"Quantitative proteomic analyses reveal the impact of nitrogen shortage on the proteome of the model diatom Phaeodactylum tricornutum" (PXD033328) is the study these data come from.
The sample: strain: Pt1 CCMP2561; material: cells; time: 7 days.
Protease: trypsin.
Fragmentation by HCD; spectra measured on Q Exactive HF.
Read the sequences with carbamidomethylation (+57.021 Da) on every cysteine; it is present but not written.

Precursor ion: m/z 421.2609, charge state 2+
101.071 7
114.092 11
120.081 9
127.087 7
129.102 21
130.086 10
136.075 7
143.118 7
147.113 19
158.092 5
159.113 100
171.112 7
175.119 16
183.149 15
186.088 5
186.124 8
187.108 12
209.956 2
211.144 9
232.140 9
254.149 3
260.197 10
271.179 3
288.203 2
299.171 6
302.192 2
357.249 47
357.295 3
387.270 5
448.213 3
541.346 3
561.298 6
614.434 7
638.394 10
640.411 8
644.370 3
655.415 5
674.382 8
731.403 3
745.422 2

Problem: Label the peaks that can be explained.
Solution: y1 +K = 147.11, y2 +L = 260.20, y3 +P = 357.25, y6 +QGI = 655.42, b2 +SV = 187.11, y1-H2O = 129.10, y1-NH3 = 130.09, y6-NH3 = 638.39, a2 = 159.11, GI-CO internal = 143.12, QG-CO internal = 158.09, GI internal = 171.11, IP-CO internal = 183.15, QG internal = 186.09, IP internal = 211.14, QGI internal = 299.17, Imm-Q = 101.07

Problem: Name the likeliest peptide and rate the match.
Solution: SVQGIPLK 95%

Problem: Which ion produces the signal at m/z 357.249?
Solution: The ion observed at m/z 357.249 is y3. It represents the last 3 residues (PLK), charge 1+.

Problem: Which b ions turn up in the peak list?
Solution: b2.

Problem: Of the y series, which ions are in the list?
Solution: y1, y2, y3 and y6.

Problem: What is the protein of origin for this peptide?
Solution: Plastid Omp85-like protein (D6N169), residues 659 to 666; it is shared, with other genes numbering 1.